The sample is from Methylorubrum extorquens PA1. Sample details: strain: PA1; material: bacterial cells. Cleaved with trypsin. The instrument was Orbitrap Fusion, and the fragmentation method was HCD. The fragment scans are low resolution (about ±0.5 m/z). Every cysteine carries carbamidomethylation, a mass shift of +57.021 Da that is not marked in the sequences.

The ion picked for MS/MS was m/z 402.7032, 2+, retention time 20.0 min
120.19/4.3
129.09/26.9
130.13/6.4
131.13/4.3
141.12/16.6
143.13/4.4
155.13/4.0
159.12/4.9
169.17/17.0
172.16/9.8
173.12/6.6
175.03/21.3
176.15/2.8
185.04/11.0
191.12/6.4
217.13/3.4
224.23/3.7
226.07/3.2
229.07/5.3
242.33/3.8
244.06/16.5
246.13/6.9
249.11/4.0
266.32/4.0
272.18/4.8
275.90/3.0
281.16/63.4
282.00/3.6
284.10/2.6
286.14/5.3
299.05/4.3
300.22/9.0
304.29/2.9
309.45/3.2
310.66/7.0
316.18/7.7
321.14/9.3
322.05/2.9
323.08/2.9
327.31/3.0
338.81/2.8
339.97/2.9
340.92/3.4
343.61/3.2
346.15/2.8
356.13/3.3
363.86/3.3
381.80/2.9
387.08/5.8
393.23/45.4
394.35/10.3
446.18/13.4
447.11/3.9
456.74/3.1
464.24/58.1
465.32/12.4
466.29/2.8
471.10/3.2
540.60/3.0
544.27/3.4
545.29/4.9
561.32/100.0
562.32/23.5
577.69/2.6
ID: AGDPAFAR (0.99)
Molecular formula: C35H53N11O11
Calculated mass: 803.3926 Da
Precursor mass error: -0.9 ppm
Fragment annotation:
129.09 b2
175.03 y1
226.07 b3-H2O
229.07 y2-NH3
244.06 b3
246.13 y2
281.16 y5^2
323.08 b4-H2O
393.23 y3
394.35 y3 M+1
446.18 y4-H2O
447.11 y4-H2O M+1
464.24 y4
465.32 y4 M+1
544.27 y5-NH3
561.32 y5
562.32 y5 M+1